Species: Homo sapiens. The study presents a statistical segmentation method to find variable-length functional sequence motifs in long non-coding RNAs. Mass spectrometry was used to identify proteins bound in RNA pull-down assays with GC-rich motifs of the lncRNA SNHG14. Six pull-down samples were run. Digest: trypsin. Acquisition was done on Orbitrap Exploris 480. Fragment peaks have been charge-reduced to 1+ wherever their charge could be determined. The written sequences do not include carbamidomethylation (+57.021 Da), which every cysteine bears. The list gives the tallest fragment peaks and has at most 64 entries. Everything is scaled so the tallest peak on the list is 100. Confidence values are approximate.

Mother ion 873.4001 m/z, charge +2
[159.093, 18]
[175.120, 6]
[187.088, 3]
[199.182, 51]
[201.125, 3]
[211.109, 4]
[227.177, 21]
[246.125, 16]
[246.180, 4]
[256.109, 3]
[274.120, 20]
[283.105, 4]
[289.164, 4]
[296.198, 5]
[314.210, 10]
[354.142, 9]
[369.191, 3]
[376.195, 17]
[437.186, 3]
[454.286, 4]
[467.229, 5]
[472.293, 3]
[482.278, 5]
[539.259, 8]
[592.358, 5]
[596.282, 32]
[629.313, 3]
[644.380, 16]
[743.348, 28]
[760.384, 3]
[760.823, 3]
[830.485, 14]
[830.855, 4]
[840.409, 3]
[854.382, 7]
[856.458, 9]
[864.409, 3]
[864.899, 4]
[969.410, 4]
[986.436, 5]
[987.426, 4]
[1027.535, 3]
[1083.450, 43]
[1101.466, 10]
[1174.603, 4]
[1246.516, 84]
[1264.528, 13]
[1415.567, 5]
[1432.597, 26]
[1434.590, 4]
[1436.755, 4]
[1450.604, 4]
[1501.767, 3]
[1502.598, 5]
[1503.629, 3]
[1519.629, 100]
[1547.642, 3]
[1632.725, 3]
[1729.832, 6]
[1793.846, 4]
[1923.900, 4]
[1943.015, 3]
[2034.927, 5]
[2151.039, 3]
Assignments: no ion series assigned
Proposed sequence: unidentified